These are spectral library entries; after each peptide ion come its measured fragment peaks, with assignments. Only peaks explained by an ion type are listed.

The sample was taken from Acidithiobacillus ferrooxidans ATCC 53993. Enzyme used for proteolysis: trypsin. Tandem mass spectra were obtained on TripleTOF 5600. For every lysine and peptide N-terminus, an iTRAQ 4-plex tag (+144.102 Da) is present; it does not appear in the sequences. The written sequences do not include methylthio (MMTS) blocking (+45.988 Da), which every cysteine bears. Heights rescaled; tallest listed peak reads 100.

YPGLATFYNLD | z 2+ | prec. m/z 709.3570
120.081;41 (imm(F))|136.076;46 (imm(Y))|145.110;25 (whole tag)|155.081;9 (internal-PG)|200.139;13 (internal-NL-CO)|228.133;7 (internal-NL)|247.127;10 (y(2))|249.123;5 (internal-TF)|
268.163;11 (internal-PGL)|278.113;16 (internal-YN)|280.178;19 (a(1))|283.142;17 (internal-FY-CO)|308.171;65 (b(1))|311.139;6 (internal-FY)|339.203;13 (internal-PGLA)|425.180;7 (internal-FYN)|
440.250;12 (internal-PGLAT)|462.246;39 (b(3))|547.336;28 (a(4))|575.330;72 (b(4))|587.318;11 (internal-PGLATF)|618.372;6 (a(5))|646.366;70 (b(5))|729.403;100 (b(6)-H2O)|
747.411;56 (b(6))|876.476;33 (b(7)-H2O)|894.488;32 (b(7))|1029.552;9 (a(8))|1057.554;15 (b(8))|1171.578;23 (b(9))
Confidence: 0.99

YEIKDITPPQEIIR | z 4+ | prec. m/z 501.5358
136.076;12 (imm(Y))|158.094;10 (y(1)-NH3)|175.119;24 (y(1))|226.118;12 (internal-PQ)|258.108;11 (internal-QE)|271.175;15 (y(2)-NH3)|280.178;13 (a(1))|288.205;15 (y(2))|
308.169;14 (b(1))|355.161;18 (internal-PQE)|401.286;26 (y(3))|437.211;19 (b(2))|452.216;7 (internal-PPQE)|469.263;100 (b(5)²⁺)|512.313;12 (y(4)-H2O)|530.328;42 (y(4))|
550.294;11 (b(3))|567.326;20 (b(7)-H2O²⁺)|576.322;6 (b(7)²⁺)|630.355;33 (internal-EIKD)|641.360;31 (y(5)-NH3)|658.387;26 (y(5))|755.440;50 (y(6))|793.424;42 (b(11)-NH3²⁺)|
822.500;17 (b(4))|834.492;4 (y(7)-H2O)|852.495;7 (y(7))|906.494;8 (b(13)-NH3²⁺)|937.505;6 (b(5))|1050.599;13 (b(6))
Confidence: 0.99